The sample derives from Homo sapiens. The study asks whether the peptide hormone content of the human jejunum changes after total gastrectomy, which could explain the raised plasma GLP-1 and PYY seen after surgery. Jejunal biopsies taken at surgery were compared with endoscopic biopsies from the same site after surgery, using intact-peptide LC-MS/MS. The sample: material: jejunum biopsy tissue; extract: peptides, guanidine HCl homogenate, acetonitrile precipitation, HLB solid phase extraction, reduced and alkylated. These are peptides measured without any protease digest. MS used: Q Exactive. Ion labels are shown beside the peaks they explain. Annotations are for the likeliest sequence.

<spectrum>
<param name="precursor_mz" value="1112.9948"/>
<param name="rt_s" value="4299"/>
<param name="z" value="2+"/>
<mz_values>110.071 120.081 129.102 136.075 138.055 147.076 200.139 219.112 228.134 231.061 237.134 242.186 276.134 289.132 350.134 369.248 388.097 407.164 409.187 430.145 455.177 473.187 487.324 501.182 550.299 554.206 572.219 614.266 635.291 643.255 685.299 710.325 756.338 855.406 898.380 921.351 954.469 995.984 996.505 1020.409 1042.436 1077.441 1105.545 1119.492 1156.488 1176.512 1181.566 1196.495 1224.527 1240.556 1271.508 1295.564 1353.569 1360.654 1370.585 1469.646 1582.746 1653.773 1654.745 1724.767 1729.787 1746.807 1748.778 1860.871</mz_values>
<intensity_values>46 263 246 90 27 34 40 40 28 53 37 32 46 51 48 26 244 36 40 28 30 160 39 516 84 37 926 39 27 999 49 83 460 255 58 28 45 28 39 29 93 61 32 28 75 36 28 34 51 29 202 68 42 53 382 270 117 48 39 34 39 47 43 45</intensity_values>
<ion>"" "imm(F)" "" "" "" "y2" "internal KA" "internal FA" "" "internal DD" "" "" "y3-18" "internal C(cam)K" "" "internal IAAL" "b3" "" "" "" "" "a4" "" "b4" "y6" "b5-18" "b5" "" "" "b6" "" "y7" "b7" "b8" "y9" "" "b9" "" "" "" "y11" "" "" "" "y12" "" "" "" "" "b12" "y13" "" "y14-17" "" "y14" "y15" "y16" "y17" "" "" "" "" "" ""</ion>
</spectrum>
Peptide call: (ac)-DDDIAALVVDNGSGMC(cam)KAGFAG (0.99)
Molecular formula: C92H145N25O35S2
Calculated mass: 2223.9776 Da
Precursor mass error: -1.2 ppm
Share of listed intensity explained: 78%
Bonds covered: 14 of 21
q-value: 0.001
Protein's organism: Homo sapiens
Measured neutral mass: 2223.975 Da
Order taken from the database: D1-D3, G14-M15, K17-F20, A21-G22